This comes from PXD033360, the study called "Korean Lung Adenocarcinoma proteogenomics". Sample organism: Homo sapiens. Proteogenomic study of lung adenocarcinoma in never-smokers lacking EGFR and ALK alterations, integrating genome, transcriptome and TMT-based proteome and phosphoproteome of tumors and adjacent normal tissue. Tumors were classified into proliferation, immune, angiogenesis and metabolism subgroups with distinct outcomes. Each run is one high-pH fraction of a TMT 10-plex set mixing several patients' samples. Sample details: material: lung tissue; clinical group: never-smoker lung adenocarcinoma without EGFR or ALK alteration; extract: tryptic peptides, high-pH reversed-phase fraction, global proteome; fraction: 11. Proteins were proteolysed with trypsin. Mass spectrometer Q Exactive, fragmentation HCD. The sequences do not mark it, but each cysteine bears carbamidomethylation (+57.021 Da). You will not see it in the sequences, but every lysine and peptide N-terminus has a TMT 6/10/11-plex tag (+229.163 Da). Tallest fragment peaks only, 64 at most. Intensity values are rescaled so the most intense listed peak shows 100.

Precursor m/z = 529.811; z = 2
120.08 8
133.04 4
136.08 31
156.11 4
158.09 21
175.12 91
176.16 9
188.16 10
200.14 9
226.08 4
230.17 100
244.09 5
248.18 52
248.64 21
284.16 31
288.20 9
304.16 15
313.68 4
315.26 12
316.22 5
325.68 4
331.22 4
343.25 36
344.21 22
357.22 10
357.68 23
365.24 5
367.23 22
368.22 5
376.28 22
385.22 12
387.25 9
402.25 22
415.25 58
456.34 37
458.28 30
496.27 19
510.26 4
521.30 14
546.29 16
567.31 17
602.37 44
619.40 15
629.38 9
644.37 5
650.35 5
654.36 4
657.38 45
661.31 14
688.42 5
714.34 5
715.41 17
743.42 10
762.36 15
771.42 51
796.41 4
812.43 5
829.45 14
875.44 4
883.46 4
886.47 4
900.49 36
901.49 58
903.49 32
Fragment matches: 175.12 y1+, 288.20 y2+, 402.25 y3+, 644.37 y5+, 715.41 y6+, 344.21 b1+, 415.25 b2+, 657.38 b4+, 771.42 b5+, 158.09 y1-NH3+, 385.22 y3-NH3+, 313.68 y5-H2O++, 316.22 a1+, 387.25 a2+, 629.38 a4+, 743.42 a5+, 521.30 p-NH3++, 230.17 whole tag
Plausible peptides: {"NALENIR": "likely, 80%", "NALENLR": "unlikely, 10%"}
Neutral mass: 1057.607 Da